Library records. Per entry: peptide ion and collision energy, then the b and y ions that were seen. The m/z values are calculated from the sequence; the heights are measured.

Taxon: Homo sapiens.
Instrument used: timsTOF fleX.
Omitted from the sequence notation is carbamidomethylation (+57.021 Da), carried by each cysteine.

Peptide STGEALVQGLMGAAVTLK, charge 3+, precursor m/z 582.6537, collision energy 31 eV
790.4492(49) <y8>; 903.5332(15) <y9>;
956.5048(51) <b10>; 960.5547(100) <y10>;
1088.6133(16) <y11>

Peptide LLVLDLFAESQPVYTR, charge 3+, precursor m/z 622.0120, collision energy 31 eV
850.4418(70) <y7>; 885.5444(26) <b8>;
979.4843(52) <y8>; 1014.5870(43) <b9>;
1050.5215(100) <y9>

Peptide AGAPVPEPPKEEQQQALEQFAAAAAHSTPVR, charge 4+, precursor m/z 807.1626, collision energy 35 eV
820.4312(60) <y16²⁺>; 838.4530(67) <y8>;
909.4901(75) <y9>; 944.5200(100) <b10>;
948.4897(30) <y18²⁺>; 1415.7096(98) <y26²⁺>

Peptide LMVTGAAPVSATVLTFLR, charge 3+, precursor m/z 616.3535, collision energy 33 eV
425.2633(7) <y7²⁺>; 602.3585(8) <y11²⁺>;
741.3964(11) <b8>; 748.4716(3) <y6>;
840.4648(6) <b9>; 849.5193(24) <y7>;
867.4846(12) <y17²⁺>; 920.5564(19) <y8>;
927.4968(8) <b10>; 998.5339(13) <b11>;
1007.5884(100) <y9>; 1099.5817(9) <b12>;
1106.6569(6) <y10>; 1203.7096(24) <y11>